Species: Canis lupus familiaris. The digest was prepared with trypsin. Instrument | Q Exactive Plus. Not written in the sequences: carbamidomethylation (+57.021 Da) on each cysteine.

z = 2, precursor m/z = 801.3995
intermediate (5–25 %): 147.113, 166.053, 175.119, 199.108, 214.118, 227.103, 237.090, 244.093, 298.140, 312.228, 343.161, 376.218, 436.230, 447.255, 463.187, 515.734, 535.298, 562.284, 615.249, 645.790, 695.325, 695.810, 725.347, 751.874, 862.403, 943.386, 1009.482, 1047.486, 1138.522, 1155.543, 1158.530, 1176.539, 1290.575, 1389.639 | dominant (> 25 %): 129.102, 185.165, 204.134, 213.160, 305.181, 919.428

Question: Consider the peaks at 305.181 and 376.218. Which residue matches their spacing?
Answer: Observed 71.037, residue mass 71.037, matched to alanine (A).

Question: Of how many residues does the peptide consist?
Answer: It has 15 residues.

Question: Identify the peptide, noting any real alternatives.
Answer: VLVNEQGHYDAATGK [99%]

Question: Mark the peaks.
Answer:
ion	m/z
y1-H2O	129.102
y1	147.113
a2	185.165
y2	204.134
b2	213.160
int VN	214.118
int NE	244.093
y3	305.181
b3	312.228
int VNE	343.161
y4	376.218
y5	447.255
y10-NH3(2+)	515.734
y6	562.284
y12(2+)	645.790
y13(2+)	695.325
y7	725.347
y8	862.403
y9	919.428
y10	1047.486
b10-NH3	1138.522
b10	1155.543
y11	1176.539
y12	1290.575
y13	1389.639

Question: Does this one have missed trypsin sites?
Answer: Zero.

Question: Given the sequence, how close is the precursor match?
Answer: Taking 801.3995 as the calculated m/z, the error equals -0.1 ppm.